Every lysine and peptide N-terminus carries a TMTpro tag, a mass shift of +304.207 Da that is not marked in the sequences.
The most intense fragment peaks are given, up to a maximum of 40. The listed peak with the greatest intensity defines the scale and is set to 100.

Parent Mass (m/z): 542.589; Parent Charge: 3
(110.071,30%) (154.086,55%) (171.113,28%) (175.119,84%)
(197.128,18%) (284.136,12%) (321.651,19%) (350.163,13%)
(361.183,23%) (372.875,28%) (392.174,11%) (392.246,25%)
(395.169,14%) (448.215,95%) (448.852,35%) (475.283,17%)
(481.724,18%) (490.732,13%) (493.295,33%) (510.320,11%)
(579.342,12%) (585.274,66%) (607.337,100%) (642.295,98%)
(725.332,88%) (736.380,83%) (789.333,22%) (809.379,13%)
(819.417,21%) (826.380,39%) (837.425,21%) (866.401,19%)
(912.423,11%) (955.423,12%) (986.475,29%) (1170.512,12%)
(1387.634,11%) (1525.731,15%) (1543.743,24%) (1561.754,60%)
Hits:
- STNETM[+15.9949]GHSADR: confident
Calculated mass: 1624.7436 Da
Explained intensity: 70%
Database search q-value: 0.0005
Organism: Mus musculus
Measured neutral mass: 1624.745 Da
Cleavage: one end was not made by the enzyme
Residues whose order the peaks leave open: A10-D11
Fragment ions:
* 110.071 = imm H
* 175.119 = y1
* 284.136 = y5-H2O++
* 321.651 = y6++
* 361.183 = y3
* 392.246 = b1
* 395.169 = y7++
* 448.215 = y4
* 475.283 = b2-H2O
* 493.295 = b2
* 579.342 = a3
* 585.274 = y5
* 607.337 = b3
* 642.295 = y6
* 725.332 = y7-CH4SO
* 736.380 = b4
* 789.333 = y7
* 819.417 = b5-H2O
* 826.380 = y8-CH4SO
* 837.425 = b5
* 955.423 = y9-CH4SO
* 1170.512 = y11-CH4SO
* 1387.634 = b11-CH4SO

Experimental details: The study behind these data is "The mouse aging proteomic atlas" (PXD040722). Material from Mus musculus was analysed. The sample: strain: C57BL/6J; genotype: wild type; mixed in run: ages 6, 15, 24 and 30 months. Cleavage enzyme: trypsin. Run on Orbitrap Fusion Lumos.